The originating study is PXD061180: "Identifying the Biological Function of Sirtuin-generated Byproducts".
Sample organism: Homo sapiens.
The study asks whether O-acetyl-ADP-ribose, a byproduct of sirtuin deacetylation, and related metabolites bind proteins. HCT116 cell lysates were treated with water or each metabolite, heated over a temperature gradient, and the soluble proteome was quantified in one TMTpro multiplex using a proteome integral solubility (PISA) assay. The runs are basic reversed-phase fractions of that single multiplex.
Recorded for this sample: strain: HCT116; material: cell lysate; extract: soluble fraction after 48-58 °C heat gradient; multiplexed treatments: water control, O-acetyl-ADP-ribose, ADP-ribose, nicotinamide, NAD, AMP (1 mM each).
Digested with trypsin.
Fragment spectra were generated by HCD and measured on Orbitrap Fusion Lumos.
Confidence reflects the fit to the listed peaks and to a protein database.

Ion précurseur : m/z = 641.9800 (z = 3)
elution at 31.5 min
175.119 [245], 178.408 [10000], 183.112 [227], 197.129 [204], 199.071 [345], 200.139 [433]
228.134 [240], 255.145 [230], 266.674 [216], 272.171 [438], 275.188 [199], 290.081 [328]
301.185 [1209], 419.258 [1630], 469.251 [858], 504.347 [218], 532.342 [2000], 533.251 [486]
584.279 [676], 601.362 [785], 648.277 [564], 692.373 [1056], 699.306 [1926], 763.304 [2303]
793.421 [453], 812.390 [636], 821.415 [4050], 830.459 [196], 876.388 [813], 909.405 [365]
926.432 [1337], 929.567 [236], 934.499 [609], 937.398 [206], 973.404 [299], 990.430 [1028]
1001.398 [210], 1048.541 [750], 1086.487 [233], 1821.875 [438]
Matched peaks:
821.415	b4
763.304	y6
532.342	b2
699.306	y6-64
419.258	b1
926.432	y8-64
692.373	b3
990.430	y8
469.251	y4-64
876.388	y7
1048.541	b6
584.279	y5-64
812.390	y7-64
934.499	b5
648.277	y5
533.251	y4
793.421	a4
272.171	y2
200.139	internal IN-28
290.081	internal C(cam)E
973.404	y8-17
175.119	y1
228.134	internal IN
1086.487	y9-17
255.145	y2-17
504.347	a2
What it could be:
  (tmtpro)-NLC(cam)EININ(deam)DNM(ox)PR - secure
Modified residues: a TMTpro tag on the N-terminus, carbamidomethylation on C3, deamidation on N8 and oxidation on M11 | Calculated monoisotopic mass: 1922.9151 Da | Precursor error: +1.6 ppm | Explained intensity: 62% | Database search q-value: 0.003 | Source protein: WD repeat-containing protein 91 (WDR91, A4D1P6) | Neutral mass: 1922.918 Da | Stretches of unproven order: N10-M11